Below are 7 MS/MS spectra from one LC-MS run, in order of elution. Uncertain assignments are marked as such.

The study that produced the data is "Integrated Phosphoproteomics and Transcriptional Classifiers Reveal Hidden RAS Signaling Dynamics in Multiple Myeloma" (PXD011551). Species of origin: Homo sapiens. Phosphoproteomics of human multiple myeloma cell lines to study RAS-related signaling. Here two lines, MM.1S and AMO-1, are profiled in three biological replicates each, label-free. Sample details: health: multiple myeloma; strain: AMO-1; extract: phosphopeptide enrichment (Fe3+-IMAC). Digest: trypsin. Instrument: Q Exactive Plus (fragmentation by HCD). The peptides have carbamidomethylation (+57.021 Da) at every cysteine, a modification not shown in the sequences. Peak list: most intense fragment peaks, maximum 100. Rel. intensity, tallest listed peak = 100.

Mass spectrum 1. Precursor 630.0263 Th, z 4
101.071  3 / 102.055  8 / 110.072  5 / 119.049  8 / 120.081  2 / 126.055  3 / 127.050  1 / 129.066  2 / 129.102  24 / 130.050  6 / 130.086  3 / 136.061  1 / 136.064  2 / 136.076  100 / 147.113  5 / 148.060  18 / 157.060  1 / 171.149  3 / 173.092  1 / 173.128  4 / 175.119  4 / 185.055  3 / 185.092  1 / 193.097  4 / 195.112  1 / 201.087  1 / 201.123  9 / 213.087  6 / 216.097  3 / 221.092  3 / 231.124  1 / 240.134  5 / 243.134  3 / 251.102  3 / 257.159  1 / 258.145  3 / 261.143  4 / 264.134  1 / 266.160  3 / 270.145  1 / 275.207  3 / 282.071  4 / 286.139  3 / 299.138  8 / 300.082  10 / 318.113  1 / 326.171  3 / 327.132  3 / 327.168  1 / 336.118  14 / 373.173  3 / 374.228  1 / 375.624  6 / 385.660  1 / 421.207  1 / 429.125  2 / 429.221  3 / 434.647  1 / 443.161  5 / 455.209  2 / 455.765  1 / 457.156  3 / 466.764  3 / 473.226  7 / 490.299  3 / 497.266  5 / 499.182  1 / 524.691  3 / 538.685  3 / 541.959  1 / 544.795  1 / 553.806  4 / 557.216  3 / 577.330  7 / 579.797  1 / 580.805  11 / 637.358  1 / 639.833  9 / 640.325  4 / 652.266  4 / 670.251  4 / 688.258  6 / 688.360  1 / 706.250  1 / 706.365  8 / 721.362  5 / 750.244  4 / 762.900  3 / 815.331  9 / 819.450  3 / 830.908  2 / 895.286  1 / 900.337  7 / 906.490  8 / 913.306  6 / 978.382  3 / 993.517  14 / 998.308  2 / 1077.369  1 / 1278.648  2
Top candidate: KHS(+79.97)SDDYYYGDISSLESSQKK
ID confidence: low
Other possibilities: KHSS(+79.97)DDYYYGDISSLESSQKK (low)
The doubt is over which residue is modified.
Organism: Homo sapiens
Fragment assignments (top candidate): 147.113 [y1] | 275.207 [y2] | 490.299 [y4] | 577.330 [y5] | 706.365 [y6] | 819.450 [y7] | 906.490 [y8] | 993.517 [y9] | 497.266 [y9²⁺] | 553.806 [y10²⁺] | 1278.648 [y12] | 639.833 [y12²⁺] | 721.362 [y13²⁺] | 266.160 [b2] | 318.113 [b5²⁺] | 750.244 [b6] | 375.624 [b6²⁺] | 913.306 [b7] | 457.156 [b7²⁺] | 538.685 [b8²⁺] | 706.250 [b11²⁺] | 129.102 [y1-H2O] | 130.086 [y1-NH3] | 688.360 [y6-H2O] | 544.795 [y10-H2O²⁺] | 652.266 [b6-H3PO4] | 815.331 [b7-H3PO4] | 895.286 [b7-H2O] | 978.382 [b8-H3PO4] | 173.128 [IS-CO internal] | 193.097 [YG-CO internal] | 201.123 [IS internal] | 216.097 [SQ internal] | 221.092 [YG internal] | 243.134 [LE internal] | 257.159 [QK internal] | 286.139 [GDI internal] | 299.138 [YY-CO internal] | 327.132 [YY internal] | 336.118 [YGD internal] | 373.173 [GDIS internal] | 499.182 [YYGD internal] | 101.071 [Q immonium] | 102.055 [E immonium] | 110.072 [H immonium] | 136.076 [Y immonium]

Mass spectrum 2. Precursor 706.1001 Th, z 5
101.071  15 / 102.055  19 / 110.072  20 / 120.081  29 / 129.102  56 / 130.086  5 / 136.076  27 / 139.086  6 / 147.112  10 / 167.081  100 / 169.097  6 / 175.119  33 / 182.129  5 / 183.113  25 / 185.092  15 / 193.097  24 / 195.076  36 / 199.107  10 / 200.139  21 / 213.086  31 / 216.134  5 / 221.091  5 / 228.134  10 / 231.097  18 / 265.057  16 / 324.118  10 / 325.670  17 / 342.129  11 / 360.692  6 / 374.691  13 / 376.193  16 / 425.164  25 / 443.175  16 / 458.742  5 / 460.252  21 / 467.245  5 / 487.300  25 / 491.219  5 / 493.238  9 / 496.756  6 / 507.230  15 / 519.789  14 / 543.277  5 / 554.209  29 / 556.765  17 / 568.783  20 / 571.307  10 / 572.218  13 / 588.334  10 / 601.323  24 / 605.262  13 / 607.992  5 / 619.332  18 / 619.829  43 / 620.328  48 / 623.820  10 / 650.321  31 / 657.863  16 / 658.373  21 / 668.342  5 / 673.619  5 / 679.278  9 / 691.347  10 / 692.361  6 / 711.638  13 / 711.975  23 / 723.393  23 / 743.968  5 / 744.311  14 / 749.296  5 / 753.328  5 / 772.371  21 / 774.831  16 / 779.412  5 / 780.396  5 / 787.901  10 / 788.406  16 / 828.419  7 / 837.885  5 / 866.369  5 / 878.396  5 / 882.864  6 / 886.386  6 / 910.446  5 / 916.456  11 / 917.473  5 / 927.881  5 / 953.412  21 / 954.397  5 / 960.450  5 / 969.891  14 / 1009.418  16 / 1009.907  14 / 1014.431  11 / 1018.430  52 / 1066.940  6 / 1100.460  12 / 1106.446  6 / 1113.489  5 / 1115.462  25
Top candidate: QVQSRS(+79.97)PPAVPS(+79.97)PPSSTDHSSHFSNFNDNSR
ID confidence: moderate
Other possibilities: QVQS(+79.97)RSPPAVPS(+79.97)PPSSTDHSSHFSNFNDNSR (very low); QVQS(+79.97)RS(+79.97)PPAVPSPPSSTDHSSHFSNFNDNSR (very low)
The doubt is over which residue is modified.
Organism: Homo sapiens
Fragment assignments (top candidate): 175.119 [y1] | 376.193 [y3] | 491.219 [y4] | 605.262 [y5] | 866.369 [y7] | 953.412 [y8] | 1100.460 [y9] | 774.831 [y13²⁺] | 882.864 [y15²⁺] | 969.891 [y17²⁺] | 1018.430 [y18²⁺] | 679.278 [y18³⁺] | 1066.940 [y19²⁺] | 711.638 [y19³⁺] | 228.134 [b2] | 1009.418 [y18-H2O²⁺] | 1009.907 [y18-NH3²⁺] | 668.342 [b6-H3PO4] | 749.296 [b6-NH3] | 1014.431 [b9-NH3] | 467.245 [b9-H3PO4²⁺] | 507.230 [b9-H2O²⁺] | 1113.489 [b10-NH3] | 556.765 [b10-H2O²⁺] | 101.071 [a1] | 200.139 [a2] | 110.072 [H immonium] | 120.081 [F immonium] | 711.975 [y19³⁺ iso1]

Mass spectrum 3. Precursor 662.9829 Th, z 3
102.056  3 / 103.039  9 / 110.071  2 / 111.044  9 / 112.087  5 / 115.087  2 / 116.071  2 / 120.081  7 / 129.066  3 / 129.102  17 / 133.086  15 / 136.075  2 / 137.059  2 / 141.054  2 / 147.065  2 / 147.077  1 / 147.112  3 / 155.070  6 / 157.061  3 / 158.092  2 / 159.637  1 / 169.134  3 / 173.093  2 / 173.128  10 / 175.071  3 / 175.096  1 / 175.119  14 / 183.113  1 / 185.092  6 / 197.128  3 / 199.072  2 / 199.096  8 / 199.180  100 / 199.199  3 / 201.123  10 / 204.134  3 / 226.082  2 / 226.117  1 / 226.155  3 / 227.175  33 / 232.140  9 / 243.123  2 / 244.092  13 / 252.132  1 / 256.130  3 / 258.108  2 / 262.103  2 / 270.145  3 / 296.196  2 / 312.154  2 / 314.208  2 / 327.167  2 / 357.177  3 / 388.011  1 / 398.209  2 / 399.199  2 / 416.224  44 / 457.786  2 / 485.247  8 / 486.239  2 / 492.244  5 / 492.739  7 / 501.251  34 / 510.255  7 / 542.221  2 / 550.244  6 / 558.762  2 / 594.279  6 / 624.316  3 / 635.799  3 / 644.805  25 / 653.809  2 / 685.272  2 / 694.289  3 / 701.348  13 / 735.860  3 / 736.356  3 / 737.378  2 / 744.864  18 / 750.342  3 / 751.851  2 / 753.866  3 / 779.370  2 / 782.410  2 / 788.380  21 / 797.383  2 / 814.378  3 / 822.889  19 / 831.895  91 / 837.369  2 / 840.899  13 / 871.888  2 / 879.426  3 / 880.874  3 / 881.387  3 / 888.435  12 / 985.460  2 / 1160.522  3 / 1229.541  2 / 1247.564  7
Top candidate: LLSSSLTADCSLRS(+79.97)PSGR
ID confidence: high
Other possibilities: LLSSSLTADCS(+79.97)LRSPSGR (very low)
The doubt is over which residue is modified.
Monoisotopic mass: 1985.9242 Da | Organism: Homo sapiens
Fragment assignments (top candidate): 175.119 [y1] | 232.140 [y2] | 416.224 [y4] | 550.244 [y9²⁺] | 750.342 [y13²⁺] | 837.369 [y15²⁺] | 880.874 [y16²⁺] | 227.175 [b2] | 314.208 [b3] | 158.092 [y1-NH3] | 398.209 [y4-H2O] | 399.199 [y4-NH3] | 485.247 [y5-H3PO4] | 243.123 [y5-H3PO4²⁺] | 501.251 [y9-H3PO4²⁺] | 558.762 [y10-H3PO4²⁺] | 594.279 [y11-H3PO4²⁺] | 644.805 [y12-H3PO4²⁺] | 685.272 [y12-NH3²⁺] | 701.348 [y13-H3PO4²⁺] | 744.864 [y14-H3PO4²⁺] | 788.380 [y15-H3PO4²⁺] | 831.895 [y16-H3PO4²⁺] | 871.888 [y16-H2O²⁺] | 888.435 [y17-H3PO4²⁺] | 296.196 [b3-H2O] | 737.378 [b14-H3PO4²⁺] | 199.180 [a2] | 147.077 [SS-CO internal] | 157.061 [SS-H2O internal] | 173.093 [TA internal] | 173.128 [LS-CO internal] | 175.071 [SS internal] | 183.113 [LS-H2O internal] | 185.092 [PS internal] | 201.123 [LS internal] | 244.092 [SSS-H2O internal] | 262.103 [SSS internal] | 112.087 [R-NH3 immonium]

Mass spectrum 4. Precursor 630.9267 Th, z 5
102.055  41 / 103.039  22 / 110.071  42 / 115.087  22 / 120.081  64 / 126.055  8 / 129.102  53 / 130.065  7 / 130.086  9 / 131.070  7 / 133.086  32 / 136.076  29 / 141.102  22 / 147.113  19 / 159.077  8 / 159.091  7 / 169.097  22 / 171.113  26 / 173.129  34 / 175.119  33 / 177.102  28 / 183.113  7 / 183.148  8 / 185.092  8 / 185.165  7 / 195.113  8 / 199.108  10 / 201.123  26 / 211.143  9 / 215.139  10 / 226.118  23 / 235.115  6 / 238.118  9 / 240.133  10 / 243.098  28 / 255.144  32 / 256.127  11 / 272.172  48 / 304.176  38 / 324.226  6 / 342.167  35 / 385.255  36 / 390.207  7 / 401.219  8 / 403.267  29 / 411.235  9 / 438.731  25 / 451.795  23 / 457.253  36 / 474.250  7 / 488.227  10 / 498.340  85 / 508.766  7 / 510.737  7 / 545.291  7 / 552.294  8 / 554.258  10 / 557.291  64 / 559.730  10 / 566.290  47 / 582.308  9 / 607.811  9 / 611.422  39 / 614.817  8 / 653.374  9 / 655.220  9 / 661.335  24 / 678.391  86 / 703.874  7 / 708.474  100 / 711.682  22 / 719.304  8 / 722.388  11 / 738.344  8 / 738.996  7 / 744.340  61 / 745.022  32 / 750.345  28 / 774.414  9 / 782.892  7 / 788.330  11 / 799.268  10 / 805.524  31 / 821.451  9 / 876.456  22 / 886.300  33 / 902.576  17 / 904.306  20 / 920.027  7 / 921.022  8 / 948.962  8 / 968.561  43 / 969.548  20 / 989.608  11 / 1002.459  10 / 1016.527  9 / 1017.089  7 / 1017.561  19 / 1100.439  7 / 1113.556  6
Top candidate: RFS(+79.97)DSSGSLTPPGHRPPHPASPPPLLLPR
ID confidence: high
Other possibilities: RFSDS(+79.97)SGSLTPPGHRPPHPASPPPLLLPR (very low)
The doubt is over which residue is modified.
Monoisotopic mass: 3149.5924 Da | Organism: Homo sapiens
Fragment assignments (top candidate): 175.119 [y1] | 272.172 [y2] | 385.255 [y3] | 498.340 [y4] | 611.422 [y5] | 708.474 [y6] | 805.524 [y7] | 403.267 [y7²⁺] | 902.576 [y8] | 451.795 [y8²⁺] | 989.608 [y9] | 920.027 [y17²⁺] | 968.561 [y18²⁺] | 1017.089 [y19²⁺] | 678.391 [y19³⁺] | 304.176 [b2] | 559.730 [b10²⁺] | 750.345 [b21³⁺] | 255.144 [y2-NH3] | 488.227 [b4-H3PO4] | 655.220 [b5-H2O] | 719.304 [b7-H3PO4] | 799.268 [b7-H2O] | 886.300 [b8-H2O] | 1100.439 [b10-H2O] | 510.737 [b10-H3PO4²⁺] | 782.892 [b15-H3PO4²⁺] | 141.102 [PA-CO internal] | 159.077 [AS internal] | 169.097 [PA internal] | 171.113 [TP-CO internal] | 173.129 [SL-CO internal] | 183.113 [SL-H2O internal] | 183.148 [PL-CO internal] | 185.092 [SP internal] | 195.113 [PP internal] | 199.108 [TP internal] | 201.123 [SL internal] | 211.143 [PL internal] | 215.139 [LT internal] | 238.118 [PAS-H2O internal] | 256.127 [PAS internal] | 324.226 [PLL internal] | 545.291 [PPGHR internal] | 110.071 [H immonium] | 120.081 [F immonium]

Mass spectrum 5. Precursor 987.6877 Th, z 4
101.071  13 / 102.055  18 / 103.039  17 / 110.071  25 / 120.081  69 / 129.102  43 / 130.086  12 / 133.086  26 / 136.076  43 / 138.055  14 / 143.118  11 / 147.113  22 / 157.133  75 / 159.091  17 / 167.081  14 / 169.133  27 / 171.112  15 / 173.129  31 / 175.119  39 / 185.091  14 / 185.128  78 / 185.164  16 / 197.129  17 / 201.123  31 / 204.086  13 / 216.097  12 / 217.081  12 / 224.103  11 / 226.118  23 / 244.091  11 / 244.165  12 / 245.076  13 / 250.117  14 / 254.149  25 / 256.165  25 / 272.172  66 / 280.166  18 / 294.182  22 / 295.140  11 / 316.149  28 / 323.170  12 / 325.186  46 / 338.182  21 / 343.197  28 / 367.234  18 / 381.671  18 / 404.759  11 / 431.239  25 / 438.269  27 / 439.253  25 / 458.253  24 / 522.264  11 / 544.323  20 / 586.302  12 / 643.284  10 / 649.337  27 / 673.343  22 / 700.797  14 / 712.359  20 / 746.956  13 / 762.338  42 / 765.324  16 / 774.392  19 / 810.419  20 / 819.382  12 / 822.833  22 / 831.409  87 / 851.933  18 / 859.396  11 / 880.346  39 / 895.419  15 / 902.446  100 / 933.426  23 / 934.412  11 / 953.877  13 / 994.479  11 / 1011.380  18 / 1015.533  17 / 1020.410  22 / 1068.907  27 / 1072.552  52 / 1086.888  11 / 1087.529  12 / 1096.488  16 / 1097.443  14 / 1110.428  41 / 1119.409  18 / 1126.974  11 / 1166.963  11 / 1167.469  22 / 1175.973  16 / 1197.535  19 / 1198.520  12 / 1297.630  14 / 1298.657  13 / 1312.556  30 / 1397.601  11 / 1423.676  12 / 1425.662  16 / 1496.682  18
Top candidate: ALASIYS(+79.97)PDHSSNNFSSSPSTPVGS(+79.97)PQGLAGTSQWPR
ID confidence: low
Other possibilities: ALASIYSPDHSSNNFSSS(+79.97)PSTPVGS(+79.97)PQGLAGTSQWPR (very low); ALASIYSPDHS(+79.97)SNNFSSSPSTPVGS(+79.97)PQGLAGTSQWPR (very low); ALASIYSPDHSSNNFSSSPST(+79.97)PVGS(+79.97)PQGLAGTSQWPR (very low)
The doubt is over which residue is modified.
Fragment assignments (top candidate): 175.119 [y1] | 272.172 [y2] | 458.253 [y3] | 673.343 [y5] | 774.392 [y6] | 831.409 [y7] | 902.446 [y8] | 1015.533 [y9] | 1072.552 [y10] | 649.337 [y12²⁺] | 185.128 [b2] | 256.165 [b3] | 343.197 [b4] | 712.359 [y14-H3PO4²⁺] | 810.419 [y16-H3PO4²⁺] | 1197.535 [y23-NH3²⁺] | 325.186 [b4-H2O] | 438.269 [b5-H2O] | 157.133 [a2] | 143.118 [GL-CO internal] | 167.081 [SP-H2O internal] | 169.133 [PV-CO internal] | 171.112 [GL internal] | 173.129 [SI-CO internal] | 185.091 [SP internal] | 197.129 [PV internal] | 201.123 [SI internal] | 216.097 [SQ internal] | 226.118 [PQ internal] | 254.149 [PVG internal] | 101.071 [Q immonium] | 110.071 [H immonium] | 120.081 [F immonium] | 136.076 [Y immonium] | 159.091 [W immonium]

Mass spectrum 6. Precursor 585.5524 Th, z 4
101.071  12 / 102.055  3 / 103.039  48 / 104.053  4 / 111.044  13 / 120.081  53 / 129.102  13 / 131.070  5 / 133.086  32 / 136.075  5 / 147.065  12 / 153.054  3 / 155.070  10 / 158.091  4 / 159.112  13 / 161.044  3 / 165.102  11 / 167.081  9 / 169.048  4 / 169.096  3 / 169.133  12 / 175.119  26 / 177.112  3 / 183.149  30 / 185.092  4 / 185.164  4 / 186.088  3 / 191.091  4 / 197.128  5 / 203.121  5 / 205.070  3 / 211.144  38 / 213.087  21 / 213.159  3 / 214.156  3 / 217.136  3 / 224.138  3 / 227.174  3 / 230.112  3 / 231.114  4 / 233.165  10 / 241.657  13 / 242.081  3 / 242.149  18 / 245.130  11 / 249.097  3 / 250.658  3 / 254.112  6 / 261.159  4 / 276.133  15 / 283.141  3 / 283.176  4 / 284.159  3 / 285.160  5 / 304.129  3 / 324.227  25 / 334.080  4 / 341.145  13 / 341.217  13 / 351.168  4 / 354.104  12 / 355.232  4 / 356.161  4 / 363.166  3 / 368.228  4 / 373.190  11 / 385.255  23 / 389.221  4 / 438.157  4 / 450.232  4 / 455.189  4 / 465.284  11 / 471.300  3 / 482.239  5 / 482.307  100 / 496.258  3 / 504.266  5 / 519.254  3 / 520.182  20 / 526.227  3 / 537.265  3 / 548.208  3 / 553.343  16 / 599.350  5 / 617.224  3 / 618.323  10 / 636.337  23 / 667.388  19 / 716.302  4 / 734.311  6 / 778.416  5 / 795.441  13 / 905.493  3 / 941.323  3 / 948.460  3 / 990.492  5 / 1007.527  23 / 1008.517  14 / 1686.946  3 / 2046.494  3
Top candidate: SVS(+79.97)PSPVPLLFQPDQNAPPIR
ID confidence: low
Other possibilities: S(+79.97)VSPSPVPLLFQPDQNAPPIR (low)
The doubt is over which residue is modified.
Fragment assignments (top candidate): 175.119 [y1] | 385.255 [y3] | 482.307 [y4] | 241.657 [y4²⁺] | 553.343 [y5] | 667.388 [y6] | 795.441 [y7] | 1007.527 [y9] | 504.266 [y9²⁺] | 354.104 [b3] | 734.311 [b7] | 158.091 [y1-NH3] | 368.228 [y3-NH3] | 465.284 [y4-NH3] | 778.416 [y7-NH3] | 990.492 [y9-NH3] | 169.096 [b2-H2O] | 520.182 [b5-H2O] | 537.265 [b6-H3PO4] | 636.337 [b7-H3PO4] | 716.302 [b7-H2O] | 159.112 [a2] | 167.081 [PS-H2O internal] | 169.133 [PV-CO internal] | 183.149 [PL-CO internal] | 185.092 [PS internal] | 186.088 [NA internal] | 197.128 [PV internal] | 211.144 [PL internal] | 213.087 [PD internal] | 227.174 [LL internal] | 233.165 [LF-CO internal] | 261.159 [LF internal] | 276.133 [FQ internal] | 283.141 [NAP internal] | 284.159 [SPV internal] | 324.227 [PLL internal] | 341.145 [QPD internal] | 455.189 [PDQN internal] | 526.227 [PDQNA internal] | 599.350 [PLLFQ internal] | 101.071 [Q immonium] | 120.081 [F immonium]

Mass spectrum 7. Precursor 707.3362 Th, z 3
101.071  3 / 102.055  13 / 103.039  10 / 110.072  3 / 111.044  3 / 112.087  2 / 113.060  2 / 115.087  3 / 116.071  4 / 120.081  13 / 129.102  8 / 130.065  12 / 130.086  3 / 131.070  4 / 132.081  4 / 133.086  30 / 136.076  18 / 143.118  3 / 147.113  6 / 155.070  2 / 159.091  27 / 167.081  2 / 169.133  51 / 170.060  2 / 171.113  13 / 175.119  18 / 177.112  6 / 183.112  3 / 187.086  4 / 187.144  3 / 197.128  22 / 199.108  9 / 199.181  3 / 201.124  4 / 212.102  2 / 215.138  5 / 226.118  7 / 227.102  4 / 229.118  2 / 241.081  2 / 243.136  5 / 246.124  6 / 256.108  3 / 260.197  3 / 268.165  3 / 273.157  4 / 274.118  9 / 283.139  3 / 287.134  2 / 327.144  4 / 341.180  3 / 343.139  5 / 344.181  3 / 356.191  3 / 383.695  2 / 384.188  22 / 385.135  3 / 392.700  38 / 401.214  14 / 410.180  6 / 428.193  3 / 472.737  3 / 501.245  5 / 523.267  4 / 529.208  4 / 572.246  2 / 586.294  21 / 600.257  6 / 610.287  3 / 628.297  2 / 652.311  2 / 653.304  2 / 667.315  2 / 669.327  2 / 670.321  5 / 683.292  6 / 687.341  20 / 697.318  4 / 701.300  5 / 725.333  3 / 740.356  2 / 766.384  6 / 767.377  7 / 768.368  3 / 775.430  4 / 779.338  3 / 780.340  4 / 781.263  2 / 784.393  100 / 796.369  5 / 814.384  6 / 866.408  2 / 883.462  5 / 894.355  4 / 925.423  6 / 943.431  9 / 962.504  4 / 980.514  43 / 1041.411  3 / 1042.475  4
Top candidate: SWS(+79.97)WATLEVPVPTGQPER
ID confidence: high
Other possibilities: SWSWAT(+79.97)LEVPVPTGQPER (very low); S(+79.97)WSWATLEVPVPTGQPER (very low)
The doubt is over which residue is modified.
Monoisotopic mass: 2118.9776 Da | Organism: Homo sapiens
Fragment assignments (top candidate): 175.119 [y1] | 401.214 [y3] | 586.294 [y5] | 687.341 [y6] | 784.393 [y7] | 392.700 [y7²⁺] | 883.462 [y8] | 980.514 [y9] | 274.118 [b2] | 1041.411 [b8] | 287.134 [y2-NH3] | 384.188 [y3-NH3] | 669.327 [y6-H2O] | 670.321 [y6-NH3] | 766.384 [y7-H2O] | 383.695 [y7-H2O²⁺] | 962.504 [y9-H2O] | 256.108 [b2-H2O] | 343.139 [b3-H3PO4] | 600.257 [b5-H3PO4] | 701.300 [b6-H3PO4] | 781.263 [b6-H2O] | 814.384 [b7-H3PO4] | 894.355 [b7-H2O] | 943.431 [b8-H3PO4] | 246.124 [a2] | 169.133 [VP-CO internal] | 171.113 [PT-CO internal] | 187.144 [TL-CO internal] | 197.128 [VP internal] | 199.108 [PT internal] | 201.124 [EV-CO internal] | 215.138 [TL internal] | 226.118 [QP internal] | 227.102 [PE internal] | 229.118 [EV internal] | 243.136 [LE internal] | 283.139 [GQP internal] | 344.181 [TLE internal] | 610.287 [PTGQPE internal] | 101.071 [Q immonium] | 102.055 [E immonium] | 112.087 [R-NH3 immonium] | 159.091 [W immonium]